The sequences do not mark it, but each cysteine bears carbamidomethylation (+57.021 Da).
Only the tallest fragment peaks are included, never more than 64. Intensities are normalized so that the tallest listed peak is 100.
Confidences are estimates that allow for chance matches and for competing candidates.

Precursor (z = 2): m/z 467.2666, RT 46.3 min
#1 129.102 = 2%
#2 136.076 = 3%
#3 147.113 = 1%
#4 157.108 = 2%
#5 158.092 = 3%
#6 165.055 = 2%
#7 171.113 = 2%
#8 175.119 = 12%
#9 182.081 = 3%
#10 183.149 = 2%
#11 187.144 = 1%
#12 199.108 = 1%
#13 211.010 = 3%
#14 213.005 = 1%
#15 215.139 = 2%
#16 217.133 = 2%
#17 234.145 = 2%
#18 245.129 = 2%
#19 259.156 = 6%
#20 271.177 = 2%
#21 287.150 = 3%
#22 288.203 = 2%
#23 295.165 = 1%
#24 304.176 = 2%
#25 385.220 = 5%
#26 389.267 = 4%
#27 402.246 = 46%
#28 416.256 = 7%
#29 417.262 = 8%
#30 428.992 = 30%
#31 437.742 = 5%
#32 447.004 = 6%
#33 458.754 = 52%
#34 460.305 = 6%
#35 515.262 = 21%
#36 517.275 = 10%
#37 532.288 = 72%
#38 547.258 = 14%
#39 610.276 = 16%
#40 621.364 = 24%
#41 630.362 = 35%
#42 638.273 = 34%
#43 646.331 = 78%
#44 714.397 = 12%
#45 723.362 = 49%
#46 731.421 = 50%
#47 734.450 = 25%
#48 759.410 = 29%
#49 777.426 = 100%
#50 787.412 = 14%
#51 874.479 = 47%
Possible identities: {"RFIDNLR": "near certain, 99%"}
Mods: none
Elemental formula: C41H68N14O11
Calculated mass: 932.5192 Da
Error: -0.6 ppm
Cleavages seen: 6 of 6
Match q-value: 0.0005
Protein match: Collagen alpha-1(VI) chain (COL6A1, P12109)
Stretches of unproven order: none
Peak labels:
y6: 777.426
b5: 646.331
b4: 532.288
prec-NH3²⁺: 458.754
a6: 731.421
y3: 402.246
y5: 630.362
b6: 759.410
b4-NH3: 515.262
y1: 175.119
y4: 517.275
b3: 417.262
y3-NH3: 385.220
a3: 389.267
y1-NH3: 158.092
b2-NH3: 287.150
y1-H2O: 157.108
y2: 288.203
y2-NH3: 271.177
b2: 304.176

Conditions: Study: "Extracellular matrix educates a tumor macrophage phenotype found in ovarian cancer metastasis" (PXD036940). Origin (species): Homo sapiens. Experimental condition: clinical group: ovarian cancer metastasis; extract: ECM enrichment, urea solubilization, trypsin digest. Digestion was done with trypsin. Instrument used: Q Exactive.